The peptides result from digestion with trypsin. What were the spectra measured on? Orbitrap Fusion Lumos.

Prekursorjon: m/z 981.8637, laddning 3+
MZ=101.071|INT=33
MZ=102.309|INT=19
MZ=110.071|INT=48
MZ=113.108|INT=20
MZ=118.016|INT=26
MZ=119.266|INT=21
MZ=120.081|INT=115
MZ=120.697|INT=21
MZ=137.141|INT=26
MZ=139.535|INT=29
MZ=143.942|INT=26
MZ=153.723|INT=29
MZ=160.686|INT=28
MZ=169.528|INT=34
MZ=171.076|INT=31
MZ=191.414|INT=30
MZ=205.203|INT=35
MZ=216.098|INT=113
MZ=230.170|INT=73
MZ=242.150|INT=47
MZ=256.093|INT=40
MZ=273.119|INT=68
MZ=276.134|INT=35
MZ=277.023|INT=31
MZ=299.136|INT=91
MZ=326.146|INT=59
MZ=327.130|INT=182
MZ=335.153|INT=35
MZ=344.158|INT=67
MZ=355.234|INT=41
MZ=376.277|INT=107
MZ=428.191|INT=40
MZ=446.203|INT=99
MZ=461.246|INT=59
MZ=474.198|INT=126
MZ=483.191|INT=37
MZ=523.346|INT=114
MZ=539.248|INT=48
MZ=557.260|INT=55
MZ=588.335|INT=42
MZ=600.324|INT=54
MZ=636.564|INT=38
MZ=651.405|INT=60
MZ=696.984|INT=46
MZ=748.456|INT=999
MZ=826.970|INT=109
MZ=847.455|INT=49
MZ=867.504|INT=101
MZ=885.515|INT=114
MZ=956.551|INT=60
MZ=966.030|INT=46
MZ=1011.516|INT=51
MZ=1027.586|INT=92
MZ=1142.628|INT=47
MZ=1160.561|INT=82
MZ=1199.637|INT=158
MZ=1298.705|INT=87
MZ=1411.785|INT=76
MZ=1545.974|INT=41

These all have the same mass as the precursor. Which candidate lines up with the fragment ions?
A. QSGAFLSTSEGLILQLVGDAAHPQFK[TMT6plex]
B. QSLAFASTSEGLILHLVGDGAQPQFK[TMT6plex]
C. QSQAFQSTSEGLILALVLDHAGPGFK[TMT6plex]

Option A.

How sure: almost certain
Ions assigned:
376.28 → y1
523.35 → y2
651.41 → y3
748.46 → y4
885.52 → y5
956.55 → y6
1027.59 → y7
1142.63 → y8
1199.64 → y9
600.32 → y9 2+
1298.71 → y10
1411.79 → y11
826.97 → y13 2+
216.10 → b2
273.12 → b3
344.16 → b4
256.09 → b3-NH3
326.15 → b4-H2O
327.13 → b4-NH3
474.20 → b5-NH3
1160.56 → b12-H2O
101.07 → a1
242.15 → int. LQ
276.13 → int. QF
355.23 → int. ILQ
110.07 → H immonium
120.08 → F immonium
230.17 → tag ion